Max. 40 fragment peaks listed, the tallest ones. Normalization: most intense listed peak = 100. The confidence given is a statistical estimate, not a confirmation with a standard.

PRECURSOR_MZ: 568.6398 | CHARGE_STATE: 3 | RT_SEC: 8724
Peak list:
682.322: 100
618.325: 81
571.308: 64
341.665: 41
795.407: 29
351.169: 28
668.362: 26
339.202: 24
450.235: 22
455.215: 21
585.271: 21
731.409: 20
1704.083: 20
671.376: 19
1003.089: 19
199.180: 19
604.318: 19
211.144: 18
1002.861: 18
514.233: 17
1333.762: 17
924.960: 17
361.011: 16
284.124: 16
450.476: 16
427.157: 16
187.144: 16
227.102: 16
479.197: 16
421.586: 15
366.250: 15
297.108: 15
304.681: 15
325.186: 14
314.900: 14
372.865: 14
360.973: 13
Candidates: {"LTLENPLQLPAYM[+15.9949]GK": "99%"}
Modifications: oxidation on M13 | Formula: C77H126N18O23S | Monoisotopic mass: 1702.8964 Da | Mass error: +0.7 ppm | Share of listed intensity explained: 59% | Cleavages seen: 7 of 14 | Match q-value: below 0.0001 | Source protein: Chlorosome envelope protein X (csmX, Q8KEN5) | Location: 99-113 | Order not shown by the fragments: L1-N5, L7-Q8, M13-K15
Ions assigned: 351.169 is y3, 514.233 is y4, 585.271 is y5, 682.322 is y6, 341.665 is y6 2+, 795.407 is y7, 571.308 is b5, 668.362 is b6, 450.235 is y4-CH4SO, 618.325 is y6-CH4SO, 731.409 is y7-CH4SO, 187.144 is a2, 325.186 is internal-NPL, 339.202 is internal-PLQ, 479.197 is internal-PAYM[+15.9949]

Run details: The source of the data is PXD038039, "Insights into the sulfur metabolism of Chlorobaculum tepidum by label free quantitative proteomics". Sample source (organism): Chlorobaculum tepidum TLS. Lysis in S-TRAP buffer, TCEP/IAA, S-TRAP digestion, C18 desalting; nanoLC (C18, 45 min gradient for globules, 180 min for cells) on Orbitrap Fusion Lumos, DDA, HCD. Conditions of this sample: material: whole cell lysate; time: 40 hours post incubation. The enzyme used for digestion was trypsin. Note that fragmentation was by HCD.